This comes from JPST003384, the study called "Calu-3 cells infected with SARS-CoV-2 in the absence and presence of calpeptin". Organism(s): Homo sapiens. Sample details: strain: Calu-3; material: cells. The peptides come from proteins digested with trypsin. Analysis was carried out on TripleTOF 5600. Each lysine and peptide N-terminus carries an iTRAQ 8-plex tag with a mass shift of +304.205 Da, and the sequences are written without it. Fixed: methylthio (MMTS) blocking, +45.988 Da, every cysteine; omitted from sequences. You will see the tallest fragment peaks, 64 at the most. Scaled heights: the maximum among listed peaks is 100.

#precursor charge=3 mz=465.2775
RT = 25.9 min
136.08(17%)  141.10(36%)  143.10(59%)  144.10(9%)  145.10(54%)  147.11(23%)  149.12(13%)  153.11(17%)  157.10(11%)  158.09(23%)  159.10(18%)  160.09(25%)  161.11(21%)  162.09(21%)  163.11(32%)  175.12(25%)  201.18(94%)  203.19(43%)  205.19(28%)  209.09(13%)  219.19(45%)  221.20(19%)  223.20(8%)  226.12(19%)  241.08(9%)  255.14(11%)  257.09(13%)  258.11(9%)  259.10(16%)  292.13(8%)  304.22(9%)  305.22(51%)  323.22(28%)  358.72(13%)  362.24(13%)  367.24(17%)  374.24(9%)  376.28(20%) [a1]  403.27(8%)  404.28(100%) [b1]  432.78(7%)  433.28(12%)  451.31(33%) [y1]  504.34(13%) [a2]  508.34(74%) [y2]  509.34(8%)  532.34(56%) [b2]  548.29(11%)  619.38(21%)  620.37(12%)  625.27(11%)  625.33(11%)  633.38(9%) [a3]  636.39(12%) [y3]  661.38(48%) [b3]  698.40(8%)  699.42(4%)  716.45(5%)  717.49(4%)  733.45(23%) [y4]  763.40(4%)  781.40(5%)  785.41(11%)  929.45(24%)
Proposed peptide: VQEPQGK
Confidence: firm, 99%
PTMs: only the fixed ones
From protein: Vitamin K epoxide reductase complex subunit 1 (VKORC1, Q9BQB6)
Species: Homo sapiens